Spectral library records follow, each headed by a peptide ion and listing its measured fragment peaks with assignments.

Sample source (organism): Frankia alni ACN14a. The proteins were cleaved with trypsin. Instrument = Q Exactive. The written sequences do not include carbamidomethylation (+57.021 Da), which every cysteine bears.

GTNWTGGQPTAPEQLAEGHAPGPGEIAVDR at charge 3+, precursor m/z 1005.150
255.108 10 = b3-H2O
256.130 3
273.120 10 = b3
288.203 5
290.144 3 = y2
301.153 27
355.159 3 = int(PEQ)
388.185 15
413.187 4
431.201 13 = a4
459.195 4 = b4
460.252 3 = y4
530.234 3
542.239 3 = b5-H2O
543.224 12 = b5-NH3
560.245 8 = b5
573.338 4 = y5
603.289 9
657.270 3 = b7-NH3
697.371 10
737.369 3
784.340 12 = b8-H2O
785.319 17 = b8-NH3
802.342 14 = b8
856.448 4 = y8
862.403 4
914.446 4 = y18-H2O^2
933.437 9
937.450 3
971.986 45 = y19^2
972.206 3
994.481 3
1007.495 18 = y20^2
1010.525 98 = y10
1019.484 3
1058.031 4 = y21^2
1058.514 4
1081.565 25 = y11
1097.532 4 = y22-H2O^2
1098.044 13 = y22-NH3^2
1103.530 3
1106.557 100 = y22^2
1131.535 10
1162.076 10 = y23-NH3^2
1199.095 8 = y24^2
1202.579 23
1218.610 10 = y12
1227.610 22 = y25^2
1238.138 3
1275.649 16 = y13
1276.636 11
1278.136 15 = y26^2
1278.609 15
1404.676 10 = y14
1444.681 9
1475.721 13 = y15
1530.716 3
1545.709 4
1588.793 4 = y16
1621.725 5
1644.730 4
1708.751 9
1942.956 14 = y19
1944.944 4
Estimated confidence: near certain